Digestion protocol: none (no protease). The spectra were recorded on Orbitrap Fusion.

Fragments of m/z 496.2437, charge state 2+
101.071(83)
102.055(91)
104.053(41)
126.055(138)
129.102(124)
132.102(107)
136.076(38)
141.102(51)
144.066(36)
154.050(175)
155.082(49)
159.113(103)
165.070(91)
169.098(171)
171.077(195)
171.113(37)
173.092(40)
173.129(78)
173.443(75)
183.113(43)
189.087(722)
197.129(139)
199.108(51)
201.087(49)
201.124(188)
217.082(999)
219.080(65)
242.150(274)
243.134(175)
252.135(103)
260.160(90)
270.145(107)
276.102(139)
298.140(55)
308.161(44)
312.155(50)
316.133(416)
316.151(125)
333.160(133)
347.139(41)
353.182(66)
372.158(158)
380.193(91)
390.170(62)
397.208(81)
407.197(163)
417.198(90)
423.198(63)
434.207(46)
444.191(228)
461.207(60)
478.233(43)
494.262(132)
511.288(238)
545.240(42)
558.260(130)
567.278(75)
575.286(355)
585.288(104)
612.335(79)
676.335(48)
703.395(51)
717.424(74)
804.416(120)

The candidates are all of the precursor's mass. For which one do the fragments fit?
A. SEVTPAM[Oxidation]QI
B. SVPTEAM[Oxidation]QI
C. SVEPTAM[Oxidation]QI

Candidate A.

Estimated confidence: 99%
Fragment ions:
| m/z | ion |
|---|---|
| 132.10 | y1 |
| 260.16 | y2 |
| 407.20 | y3 |
| 478.23 | y4 |
| 575.29 | y5 |
| 676.34 | y6 |
| 217.08 | b2 |
| 316.15 | b3 |
| 417.20 | b4 |
| 585.29 | b6 |
| 242.15 | y2-H2O |
| 243.13 | y2-NH3 |
| 390.17 | y3-NH3 |
| 461.21 | y4-NH3 |
| 511.29 | y5-CH4SO |
| 558.26 | y5-NH3 |
| 612.34 | y6-CH4SO |
| 298.14 | b3-H2O |
| 567.28 | b6-H2O |
| 189.09 | a2 |
| 141.10 | int(PA-CO) |
| 169.10 | int(PA) |
| 171.11 | int(TP-CO) |
| 173.13 | int(VT-CO) |
| 183.11 | int(VT-H2O) |
| 199.11 | int(TP) |
| 201.12 | int(VT) |
| 219.08 | int(AM[Oxidation]) |
| 252.14 | int(TPA-H2O) |
| 270.15 | int(TPA) |
| 276.10 | int(M[Oxidation]Q) |
| 316.13 | int(PAM[Oxidation]) |
| 347.14 | int(AM[Oxidation]Q) |
| 444.19 | int(PAM[Oxidation]Q) |
| 101.07 | immonium Q |
| 102.06 | immonium E |
| 104.05 | immonium M |